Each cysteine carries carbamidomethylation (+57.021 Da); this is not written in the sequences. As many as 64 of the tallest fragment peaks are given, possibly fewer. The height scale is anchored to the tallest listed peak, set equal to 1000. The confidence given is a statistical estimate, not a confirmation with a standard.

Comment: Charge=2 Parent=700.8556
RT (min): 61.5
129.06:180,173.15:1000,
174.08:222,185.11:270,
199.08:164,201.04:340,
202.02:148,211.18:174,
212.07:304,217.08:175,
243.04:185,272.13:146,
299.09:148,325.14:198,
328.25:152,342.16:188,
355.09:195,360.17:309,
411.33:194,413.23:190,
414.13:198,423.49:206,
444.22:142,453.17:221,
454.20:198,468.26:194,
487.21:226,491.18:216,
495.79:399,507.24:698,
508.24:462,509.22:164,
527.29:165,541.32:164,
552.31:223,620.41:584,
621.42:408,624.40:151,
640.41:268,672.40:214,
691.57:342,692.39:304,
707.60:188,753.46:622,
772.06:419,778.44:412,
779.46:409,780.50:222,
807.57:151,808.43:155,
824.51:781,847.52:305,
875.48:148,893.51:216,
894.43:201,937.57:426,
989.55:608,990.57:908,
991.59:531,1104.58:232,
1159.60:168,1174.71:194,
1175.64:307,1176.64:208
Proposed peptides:
- ESSCLALNDLLR(+10.01) (confident, 99%)
PTMs: a heavy SILAC label on R12
Chemical formula: C51[13C]6H99N13[15N]4O21S
Monoisotopic mass: 1399.7005 Da
Precursor mass error: -2.7 ppm
Cleavages seen: 8 of 11
Organism: Homo sapiens
Precursor neutral mass: 1399.697 Da
Matched peaks: y1 +R(+10.01) = 185.11, y3 +LL = 411.33, y5 +ND = 640.41, y6 +L = 753.46, y7 +A = 824.51, y8 +L = 937.57, b2 +ES = 217.08, b8 = 875.48, b9 +D = 990.57, b2-H2O = 199.08, p-H2O++ = 691.57, b9 M+1 = 991.59

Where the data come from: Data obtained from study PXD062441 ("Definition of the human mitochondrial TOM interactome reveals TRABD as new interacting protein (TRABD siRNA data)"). The sample derives from Homo sapiens. Sample conditions: strain: HEK293 Flp-In T-REx; material: whole cell lysate; medium: SILAC DMEM high glucose with 10% dialyzed FBS; time: 72 h after siRNA transfection; silac mix: TRABD siRNA versus non-targeting siRNA. The enzyme used for digestion was trypsin. The spectra come from Orbitrap Ascend, and fragmentation was by HCD. Fragment masses are of low resolution, good to about 0.5 m/z.